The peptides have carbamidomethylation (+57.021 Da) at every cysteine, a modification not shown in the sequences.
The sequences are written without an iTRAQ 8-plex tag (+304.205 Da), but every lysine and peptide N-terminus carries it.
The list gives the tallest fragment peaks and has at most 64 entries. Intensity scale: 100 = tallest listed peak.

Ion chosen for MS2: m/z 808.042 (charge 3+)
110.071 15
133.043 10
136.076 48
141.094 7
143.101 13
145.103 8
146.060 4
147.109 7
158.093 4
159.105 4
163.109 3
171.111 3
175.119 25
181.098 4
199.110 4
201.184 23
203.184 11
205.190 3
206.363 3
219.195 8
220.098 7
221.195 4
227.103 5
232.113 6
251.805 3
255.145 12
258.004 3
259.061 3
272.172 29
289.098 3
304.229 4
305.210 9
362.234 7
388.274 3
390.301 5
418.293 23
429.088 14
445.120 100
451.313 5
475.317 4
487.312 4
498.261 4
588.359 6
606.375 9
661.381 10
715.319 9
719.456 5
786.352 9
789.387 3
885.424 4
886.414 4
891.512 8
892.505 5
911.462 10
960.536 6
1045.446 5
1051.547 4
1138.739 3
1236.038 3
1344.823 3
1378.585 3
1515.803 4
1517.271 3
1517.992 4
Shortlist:
1. ISTLGDCYYCVAGCPEPR [almost certain, 99%]
Modifications: only the fixed ones; Calculated mass: 2421.1070 Da; Matched intensity: 41%; Backbone bonds with an ion: 12 of 17; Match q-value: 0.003; Precursor neutral mass: 2421.104 Da
Explained peaks: C(cam) immonium 133.043 | Y immonium 136.076 | y1-NH3 158.093 | y1 175.119 | y2-NH3 255.145 | y2 272.172 | internal-AGC 289.098 | whole tag 305.210 | a1 390.301 | b1 418.293 | b2-H2O 487.312 | y4 498.261 | b3-H2O 588.359 | b3 606.375 | y6 715.319 | b4 719.456 | y7 786.352 | y8 885.424 | b6 891.512 | b6 iso1 892.505 | y9 1045.446 | b7 1051.547

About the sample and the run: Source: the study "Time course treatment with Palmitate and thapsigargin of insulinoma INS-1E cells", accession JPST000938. Sample organism: Rattus rattus. The sample: material: INS-1E insulinoma cells; strain: INS-1E. Protease: trypsin. Fragment spectra were generated by HCD and measured on LTQ Orbitrap Velos.